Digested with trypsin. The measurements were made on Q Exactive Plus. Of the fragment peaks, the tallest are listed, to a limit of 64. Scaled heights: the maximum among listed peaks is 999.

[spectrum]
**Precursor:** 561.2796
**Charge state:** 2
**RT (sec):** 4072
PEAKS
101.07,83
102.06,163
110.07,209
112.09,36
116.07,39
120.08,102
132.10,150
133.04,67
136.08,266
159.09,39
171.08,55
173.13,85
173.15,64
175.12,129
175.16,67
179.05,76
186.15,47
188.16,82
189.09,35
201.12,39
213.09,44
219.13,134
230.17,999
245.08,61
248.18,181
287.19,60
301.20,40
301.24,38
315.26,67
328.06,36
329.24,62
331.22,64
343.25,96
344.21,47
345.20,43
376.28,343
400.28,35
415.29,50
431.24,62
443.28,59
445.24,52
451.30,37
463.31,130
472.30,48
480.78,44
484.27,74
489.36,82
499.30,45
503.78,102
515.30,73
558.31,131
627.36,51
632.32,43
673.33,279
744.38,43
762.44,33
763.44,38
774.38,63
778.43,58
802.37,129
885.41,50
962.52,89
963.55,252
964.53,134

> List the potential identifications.
(tmt)-GGVDDETSL
Confidence: firm, 99%

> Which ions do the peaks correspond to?
132.10,y1
219.13,y2
287.19,b1
344.21,b2
443.28,b3
558.31,b4
673.33,b5
802.37,b6
201.12,y2-18
885.41,b7-18
415.29,a3
774.38,a6
102.06,Imm-E
230.17,cleaved tag

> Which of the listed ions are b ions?
b1, b2, b3, b4, b5 and b6.

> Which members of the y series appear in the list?
y1 and y2.